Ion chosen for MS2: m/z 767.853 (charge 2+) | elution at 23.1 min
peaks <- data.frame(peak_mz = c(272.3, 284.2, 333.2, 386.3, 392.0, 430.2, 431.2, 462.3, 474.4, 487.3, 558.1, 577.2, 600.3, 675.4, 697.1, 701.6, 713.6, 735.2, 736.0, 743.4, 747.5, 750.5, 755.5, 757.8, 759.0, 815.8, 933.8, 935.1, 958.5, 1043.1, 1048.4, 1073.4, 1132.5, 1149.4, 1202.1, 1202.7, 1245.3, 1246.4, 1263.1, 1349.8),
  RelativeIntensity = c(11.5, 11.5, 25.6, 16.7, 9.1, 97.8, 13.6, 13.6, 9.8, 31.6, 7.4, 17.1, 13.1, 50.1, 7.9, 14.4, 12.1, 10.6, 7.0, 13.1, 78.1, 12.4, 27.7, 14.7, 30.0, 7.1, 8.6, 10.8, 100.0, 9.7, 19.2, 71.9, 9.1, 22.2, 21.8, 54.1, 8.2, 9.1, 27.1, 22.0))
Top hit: NAFEDPC[Carbamidomethyl]TLTNPR
ID confidence: near certain, 99%
PTMs: carbamidomethylation on C7
From protein: Iron-containing alcohol dehydrogenase (FXB42_01820, A0A5D0WWM4)
Organism: Acetobacterium wieringae
Stretches of unproven order: N1-A2, P6-C7, P12-R13
Labelled peaks: 272.3 y2 | 333.2 b3 | 386.3 y3 | 462.3 b4 | 487.3 y4 | 577.2 b5 | 600.3 y5 | 675.4 y11²⁺ | 701.6 y6 | 759.0 precursor-H2O²⁺ | 935.1 b8 | 958.5 y8 | 1048.4 b9 | 1073.4 y9 | 1132.5 b10-NH3 | 1149.4 b10 | 1202.7 y10 | 1349.8 y11

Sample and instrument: Organisms in this study: Acetobacterium wieringae and Anaerotignum neopropionicum DSM 3847. Cell pellets lysed in SDS buffer with sonication; 60 µg protein run shortly on SDS-PAGE, lane cut into four slices, reduced, alkylated, in-gel trypsin digested, C18 cleanup; nanoLC C18 reversed phase, LTQ-Orbitrap XL positive mode, data-dependent CID MS/MS, label-free quantitation. Recorded for this sample: strain: Acetobacterium wieringae strain JM + Anaerotignum neopropionicum DSM 3847; material: cell pellet; treatment: carbon monoxide with 20 mM acetate; medium: basal medium with 1 mM formate, 0.1 g/L yeast extract, 20 mM acetate, CO/N2/CO2 (50:30:20) headspace; time: day 4; extract: SDS lysate, in-gel trypsin digest; fraction: gel slice 2. The digestion used trypsin. Fragmentation mode: CID. The fragment scans are low resolution (about ±0.5 m/z).